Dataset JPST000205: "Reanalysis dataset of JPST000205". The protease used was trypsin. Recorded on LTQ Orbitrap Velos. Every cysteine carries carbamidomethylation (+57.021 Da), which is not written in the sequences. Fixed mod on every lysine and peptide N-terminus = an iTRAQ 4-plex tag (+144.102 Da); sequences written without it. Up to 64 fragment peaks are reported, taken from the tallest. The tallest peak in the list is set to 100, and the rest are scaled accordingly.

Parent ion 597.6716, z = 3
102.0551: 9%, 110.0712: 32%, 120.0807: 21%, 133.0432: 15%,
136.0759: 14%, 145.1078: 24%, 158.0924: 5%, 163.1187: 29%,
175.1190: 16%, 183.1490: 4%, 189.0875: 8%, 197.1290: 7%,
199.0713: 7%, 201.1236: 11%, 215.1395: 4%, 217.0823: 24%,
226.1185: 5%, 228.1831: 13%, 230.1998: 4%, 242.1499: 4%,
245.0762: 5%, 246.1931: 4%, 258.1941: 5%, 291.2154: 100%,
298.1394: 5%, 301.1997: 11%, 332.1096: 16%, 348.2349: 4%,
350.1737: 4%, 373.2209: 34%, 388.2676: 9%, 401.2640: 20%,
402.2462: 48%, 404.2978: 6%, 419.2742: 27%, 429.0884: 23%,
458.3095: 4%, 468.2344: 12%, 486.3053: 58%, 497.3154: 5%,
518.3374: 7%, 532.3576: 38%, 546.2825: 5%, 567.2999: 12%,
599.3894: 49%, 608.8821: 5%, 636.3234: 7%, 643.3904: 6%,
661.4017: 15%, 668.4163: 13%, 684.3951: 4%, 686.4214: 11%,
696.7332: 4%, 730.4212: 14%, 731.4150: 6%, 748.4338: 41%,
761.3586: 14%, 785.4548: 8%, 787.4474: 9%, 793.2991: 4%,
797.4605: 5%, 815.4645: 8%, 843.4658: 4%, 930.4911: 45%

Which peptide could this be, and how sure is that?
LDIISEDISELQK
Estimated confidence: 0.99

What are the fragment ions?
  102.0551 immonium E
  145.1078 tag ion
  189.0875 internal SE-CO
  199.0713 internal SE-H2O
  201.1236 internal IS
  217.0823 internal SE
  230.1998 a(1)
  242.1499 internal LQ
  245.0762 internal ED
  258.1941 b(1)
  291.2154 y(1)
  332.1096 internal SED
  373.2209 b(2)
  401.2640 y(2)-H2O
  402.2462 y(2)-NH3
  419.2742 y(2)
  458.3095 a(3)
  486.3053 b(3)
  532.3576 y(3)
  599.3894 b(4)
  643.3904 y(4)-H2O
  661.4017 y(4)
  668.4163 b(5)-H2O
  686.4214 b(5)
  730.4212 y(5)-H2O
  748.4338 y(5)
  797.4605 b(6)-H2O
  815.4645 b(6)
  930.4911 b(7)

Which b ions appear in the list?
b1, b2, b3, b4, b5, b6 and b7.